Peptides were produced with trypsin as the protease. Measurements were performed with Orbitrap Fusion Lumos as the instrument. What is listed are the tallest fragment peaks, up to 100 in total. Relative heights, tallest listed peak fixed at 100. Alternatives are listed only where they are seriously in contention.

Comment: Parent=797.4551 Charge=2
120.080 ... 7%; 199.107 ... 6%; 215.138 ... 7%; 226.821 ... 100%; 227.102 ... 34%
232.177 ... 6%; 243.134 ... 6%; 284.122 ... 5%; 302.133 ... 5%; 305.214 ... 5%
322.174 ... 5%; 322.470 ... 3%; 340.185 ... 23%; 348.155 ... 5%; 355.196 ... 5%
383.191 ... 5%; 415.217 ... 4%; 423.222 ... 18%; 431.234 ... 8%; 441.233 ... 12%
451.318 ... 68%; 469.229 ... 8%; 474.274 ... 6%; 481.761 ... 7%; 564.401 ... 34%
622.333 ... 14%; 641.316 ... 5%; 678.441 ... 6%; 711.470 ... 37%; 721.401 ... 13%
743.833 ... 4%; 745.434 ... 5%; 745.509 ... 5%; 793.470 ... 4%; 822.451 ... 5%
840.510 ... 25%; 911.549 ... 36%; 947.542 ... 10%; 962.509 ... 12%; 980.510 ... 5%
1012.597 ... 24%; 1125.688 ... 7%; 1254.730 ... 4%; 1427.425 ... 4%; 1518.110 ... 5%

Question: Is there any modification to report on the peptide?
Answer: Yes, record a TMTpro tag on K11.

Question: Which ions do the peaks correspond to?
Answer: 120.080 [imm. F]; 199.107 [PE-CO internal]; 215.138 [a2]; 227.102 [PE internal]; 243.134 [b2]; 284.122 [TAE-H2O internal]; 302.133 [TAE internal]; 305.214 [whole tag]; 322.174 [b3-H2O]; 340.185 [b3]; 348.155 [AEF internal]; 415.217 [ELTA internal]; 441.233 [a4]; 451.318 [y1]; 469.229 [b4]; 564.401 [y2]; 641.316 [PELTAE internal]; 711.470 [y3]; 840.510 [y4]; 911.549 [y5]; 1012.597 [y6]; 1125.688 [y7]; 1254.730 [y8]

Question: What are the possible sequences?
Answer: ELPELTAEFIK(+304.21) - 99%

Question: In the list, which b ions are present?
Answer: b2, b3 and b4.

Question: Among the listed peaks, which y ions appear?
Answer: y1, y2, y3, y4, y5, y6, y7 and y8.

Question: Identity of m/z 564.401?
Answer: The ion y2 gives the peak at m/z 564.401; it corresponds to the last 2 residues (IK), charge 1+.